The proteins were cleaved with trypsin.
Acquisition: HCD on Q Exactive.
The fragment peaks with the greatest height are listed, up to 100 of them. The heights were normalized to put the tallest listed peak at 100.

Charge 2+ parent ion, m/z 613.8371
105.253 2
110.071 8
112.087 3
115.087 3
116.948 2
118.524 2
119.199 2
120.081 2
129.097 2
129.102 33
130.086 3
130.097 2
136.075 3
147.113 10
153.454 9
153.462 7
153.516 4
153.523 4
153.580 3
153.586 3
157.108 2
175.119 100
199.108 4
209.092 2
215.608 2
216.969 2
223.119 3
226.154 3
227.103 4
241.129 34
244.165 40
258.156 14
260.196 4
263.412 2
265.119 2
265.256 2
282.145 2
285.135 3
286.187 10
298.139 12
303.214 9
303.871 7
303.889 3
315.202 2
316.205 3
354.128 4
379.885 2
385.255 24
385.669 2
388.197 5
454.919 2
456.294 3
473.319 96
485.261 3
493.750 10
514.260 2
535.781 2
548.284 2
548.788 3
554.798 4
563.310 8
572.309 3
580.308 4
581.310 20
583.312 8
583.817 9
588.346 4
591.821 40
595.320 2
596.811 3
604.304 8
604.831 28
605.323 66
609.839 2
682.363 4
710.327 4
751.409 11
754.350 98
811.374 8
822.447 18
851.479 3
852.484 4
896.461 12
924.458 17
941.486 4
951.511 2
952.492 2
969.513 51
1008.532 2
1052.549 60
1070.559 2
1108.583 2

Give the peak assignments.
- y1, 175.119
- b6, 754.350
- y4, 473.319
- p-NH3++, 605.323
- b9, 1052.549
- y8, 969.513
- b2-NH3, 241.129
- p-H2O++, 604.831
- y7, 822.447
- b8, 924.458
- b2, 258.156
- a8, 896.461
- y6, 751.409
- y2-NH3, 286.187
- y2, 303.214
- b7, 811.374
- y9++, 563.310
- b3-NH3, 388.197
- y5, 588.346
- y9-NH3++, 554.798
- imm R-NH3, 112.087
- imm Y, 136.075
- y8++, 485.261
- y4-NH3, 456.294
- imm F, 120.081
- y9-NH3, 1108.583
- y8-H2O, 951.511
- y8-NH3, 952.492
- y1-H2O, 157.108

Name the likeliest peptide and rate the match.
  TRFAYDGLKR (confidence 0.99)

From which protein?
NADH-ubiquinone oxidoreductase 75 kDa subunit, mitochondrial (NDUFS1, P28331), residues 290 to 299.

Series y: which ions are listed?
y1, y2, y4, y5, y6, y7, y8 and y9.

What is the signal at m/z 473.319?
What appears at m/z 473.319 is y4, namely the last 4 residues (GLKR), charge 1+.